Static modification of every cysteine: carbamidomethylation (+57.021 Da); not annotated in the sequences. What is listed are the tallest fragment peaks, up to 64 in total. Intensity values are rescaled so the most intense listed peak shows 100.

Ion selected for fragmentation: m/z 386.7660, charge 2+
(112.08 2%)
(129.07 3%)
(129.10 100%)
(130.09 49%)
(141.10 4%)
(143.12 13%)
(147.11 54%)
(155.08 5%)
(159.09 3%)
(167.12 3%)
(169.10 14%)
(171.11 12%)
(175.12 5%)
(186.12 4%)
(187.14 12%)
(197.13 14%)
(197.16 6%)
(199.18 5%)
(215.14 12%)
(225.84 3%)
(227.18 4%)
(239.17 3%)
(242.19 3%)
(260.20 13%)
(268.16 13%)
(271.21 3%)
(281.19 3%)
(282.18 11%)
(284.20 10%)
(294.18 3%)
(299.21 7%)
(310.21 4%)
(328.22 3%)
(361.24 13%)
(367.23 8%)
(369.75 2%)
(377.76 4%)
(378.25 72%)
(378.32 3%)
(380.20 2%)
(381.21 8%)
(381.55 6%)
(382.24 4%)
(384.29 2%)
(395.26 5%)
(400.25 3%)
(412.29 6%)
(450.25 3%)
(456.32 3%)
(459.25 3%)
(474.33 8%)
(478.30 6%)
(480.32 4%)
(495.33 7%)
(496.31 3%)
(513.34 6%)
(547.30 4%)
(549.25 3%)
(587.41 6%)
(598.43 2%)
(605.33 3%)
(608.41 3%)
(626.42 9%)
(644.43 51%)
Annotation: y1-H2O+ (129.10) | y1-NH3+ (130.09) | internal-IG-CO (143.12) | y1+ (147.11) | internal-IG (171.11) | internal-LT-CO (187.14) | internal-LT-H2O (197.13) | internal-LT (215.14) | b2+ (242.19) | y2+ (260.20) | a3+ (271.21) | b3-H2O+ (281.19) | b3-NH3+ (282.18) | internal-IGL (284.20) | b3+ (299.21) | internal-LTI-H2O (310.21) | internal-LTI (328.22) | y3+ (361.24) | parent-H2O++ (377.76) | parent-NH3++ (378.25) | a4+ (384.29) | b4-NH3+ (395.26) | b4+ (412.29) | y4-H2O+ (456.32) | y4+ (474.33) | b5-H2O+ (495.33) | b5-NH3+ (496.31) | b5+ (513.34) | a6+ (598.43) | b6-H2O+ (608.41) | b6+ (626.42) | y6+ (644.43)
Leading candidate: KIGLTIK (moderate, 65%); or KIGLITK (very low, 10%); or GLKTILK (very low, 5%)

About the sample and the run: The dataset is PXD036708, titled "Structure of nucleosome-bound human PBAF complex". Sample from Homo sapiens. Sample details: strain: Expi293F; material: purified recombinant PBAF complex bound to acetylated nucleosome; treatment: DSS cross-linking with ADP-BeF3. Digestion was done with trypsin. Fragmentation was carried out by HCD, with Q Exactive as the instrument.